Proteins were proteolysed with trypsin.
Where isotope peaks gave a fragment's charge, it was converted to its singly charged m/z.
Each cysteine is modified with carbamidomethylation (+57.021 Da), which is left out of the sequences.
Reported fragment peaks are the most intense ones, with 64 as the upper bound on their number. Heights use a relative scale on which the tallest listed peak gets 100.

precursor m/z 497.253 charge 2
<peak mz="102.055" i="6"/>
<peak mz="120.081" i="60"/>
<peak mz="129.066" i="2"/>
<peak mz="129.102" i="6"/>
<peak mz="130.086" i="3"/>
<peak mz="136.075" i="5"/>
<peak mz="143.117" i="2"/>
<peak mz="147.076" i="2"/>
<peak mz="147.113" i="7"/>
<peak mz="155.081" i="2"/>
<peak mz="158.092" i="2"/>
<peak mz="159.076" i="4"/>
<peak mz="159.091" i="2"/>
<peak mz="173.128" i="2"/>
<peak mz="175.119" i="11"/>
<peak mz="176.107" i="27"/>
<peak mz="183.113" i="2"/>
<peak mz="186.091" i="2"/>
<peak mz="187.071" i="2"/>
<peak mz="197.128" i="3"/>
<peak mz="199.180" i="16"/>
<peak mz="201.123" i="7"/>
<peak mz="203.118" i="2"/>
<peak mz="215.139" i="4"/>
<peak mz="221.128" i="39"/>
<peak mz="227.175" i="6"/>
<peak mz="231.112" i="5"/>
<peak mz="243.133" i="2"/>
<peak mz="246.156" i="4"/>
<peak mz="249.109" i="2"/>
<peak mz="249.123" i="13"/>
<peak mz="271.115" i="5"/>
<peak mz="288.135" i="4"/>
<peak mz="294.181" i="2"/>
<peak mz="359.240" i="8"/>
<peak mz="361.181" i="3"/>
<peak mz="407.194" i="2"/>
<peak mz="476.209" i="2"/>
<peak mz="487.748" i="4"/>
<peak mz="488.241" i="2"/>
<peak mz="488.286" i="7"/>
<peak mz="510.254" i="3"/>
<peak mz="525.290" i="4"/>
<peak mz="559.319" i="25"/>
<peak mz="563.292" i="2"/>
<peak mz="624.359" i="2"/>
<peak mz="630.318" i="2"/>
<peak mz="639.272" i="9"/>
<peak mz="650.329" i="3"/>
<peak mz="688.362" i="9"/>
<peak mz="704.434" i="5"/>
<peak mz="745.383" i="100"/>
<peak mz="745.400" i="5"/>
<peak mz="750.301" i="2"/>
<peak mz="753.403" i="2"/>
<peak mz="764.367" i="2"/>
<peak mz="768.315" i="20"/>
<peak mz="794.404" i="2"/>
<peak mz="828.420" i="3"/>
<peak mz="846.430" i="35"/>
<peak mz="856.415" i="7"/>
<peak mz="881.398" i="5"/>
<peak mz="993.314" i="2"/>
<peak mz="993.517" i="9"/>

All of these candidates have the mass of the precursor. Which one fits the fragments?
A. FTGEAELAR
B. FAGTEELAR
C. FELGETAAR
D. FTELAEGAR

Candidate A, FTGEAELAR. Count of matched b and y ions: 9 for A, 5 for B, 3 for C and 5 for D.

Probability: 0.99
Ions assigned: 745.383: y7; 120.081: F immonium; 221.128: a2; 846.430: y8; 559.319: y5; 249.123: b2; 175.119: y1; 688.362: y6; 359.240: y3; 488.286: y4; 102.055: E immonium; 231.112: b2-H2O; 159.076: internal TG; 246.156: y2; 288.135: b3-H2O; 215.139: internal EL-CO; 828.420: y8-H2O; 243.133: internal EL; 158.092: y1-NH3; 187.071: internal GE